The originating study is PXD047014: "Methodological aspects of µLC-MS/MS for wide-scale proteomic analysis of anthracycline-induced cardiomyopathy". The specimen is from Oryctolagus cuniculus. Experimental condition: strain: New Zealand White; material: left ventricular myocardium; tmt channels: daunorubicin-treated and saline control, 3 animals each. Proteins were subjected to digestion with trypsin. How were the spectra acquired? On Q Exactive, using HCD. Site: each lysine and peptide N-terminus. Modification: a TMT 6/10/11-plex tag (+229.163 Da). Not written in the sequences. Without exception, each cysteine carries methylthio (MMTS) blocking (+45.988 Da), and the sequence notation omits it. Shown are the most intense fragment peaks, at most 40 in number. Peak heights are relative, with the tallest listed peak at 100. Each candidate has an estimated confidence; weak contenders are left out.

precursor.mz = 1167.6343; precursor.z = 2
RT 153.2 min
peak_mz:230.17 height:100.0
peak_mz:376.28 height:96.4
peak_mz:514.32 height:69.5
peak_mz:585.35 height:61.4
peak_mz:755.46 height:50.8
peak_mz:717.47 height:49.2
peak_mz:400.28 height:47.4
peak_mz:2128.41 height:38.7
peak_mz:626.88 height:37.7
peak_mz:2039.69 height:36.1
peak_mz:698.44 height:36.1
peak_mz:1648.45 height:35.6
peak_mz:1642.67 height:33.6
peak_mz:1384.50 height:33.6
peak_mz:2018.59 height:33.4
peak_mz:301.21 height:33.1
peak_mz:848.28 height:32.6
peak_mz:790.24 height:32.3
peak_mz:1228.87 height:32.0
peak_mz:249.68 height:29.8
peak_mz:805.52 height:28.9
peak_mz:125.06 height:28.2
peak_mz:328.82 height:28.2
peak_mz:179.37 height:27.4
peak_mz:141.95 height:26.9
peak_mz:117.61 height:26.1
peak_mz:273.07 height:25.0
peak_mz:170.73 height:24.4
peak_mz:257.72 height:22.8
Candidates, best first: {"AVNALGTSENSQESEVIK": 0.90}
Theoretical neutral mass: 2333.2480 Da
Mass error: +2.6 ppm
Bond coverage: 8 of 17
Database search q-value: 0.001
Species: Oryctolagus cuniculus
Fragment assignments: 376.28 y1 | 717.47 y4 | 301.21 b1 | 400.28 b2 | 514.32 b3 | 585.35 b4 | 698.44 b5 | 755.46 b6 | 230.17 whole tag